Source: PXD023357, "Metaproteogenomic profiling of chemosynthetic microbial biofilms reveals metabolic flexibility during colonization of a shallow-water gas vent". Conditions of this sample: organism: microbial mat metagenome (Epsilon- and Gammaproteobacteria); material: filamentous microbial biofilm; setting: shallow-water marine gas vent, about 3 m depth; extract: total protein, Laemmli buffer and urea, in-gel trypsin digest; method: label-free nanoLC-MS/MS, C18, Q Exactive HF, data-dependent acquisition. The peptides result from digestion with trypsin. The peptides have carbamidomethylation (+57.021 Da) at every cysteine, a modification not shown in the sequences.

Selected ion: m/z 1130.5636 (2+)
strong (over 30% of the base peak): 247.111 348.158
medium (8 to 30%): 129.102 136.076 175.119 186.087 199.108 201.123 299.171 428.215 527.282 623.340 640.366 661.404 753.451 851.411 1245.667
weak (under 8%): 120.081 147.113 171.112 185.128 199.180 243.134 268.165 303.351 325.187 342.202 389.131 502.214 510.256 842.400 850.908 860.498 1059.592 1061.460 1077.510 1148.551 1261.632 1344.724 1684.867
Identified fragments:
y2 +PM: 247.11
y3 +T: 348.16
b2 +AN: 186.09
b3 +I: 299.17
b4 +E: 428.22
b5 +V: 527.28
b6 +L: 640.37
b7 +L: 753.45
b15++: 850.91
b5-NH3: 510.26
b6-NH3: 623.34
b15-NH3++: 842.40
internal TP-CO: 171.11
internal TP: 199.11
internal VT: 201.12
internal IE: 243.13
internal IEV: 342.20
b15++ iso1: 851.41
Putative peptide: ANIEVLLMDNKNEDTIVTPM
Certainty: very strong
Bond coverage: 9 of 19 | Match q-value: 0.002 | Measured neutral mass: 2259.113 Da | Order taken from the database: A1-N2, M8-T15, I16-V17, P19-M20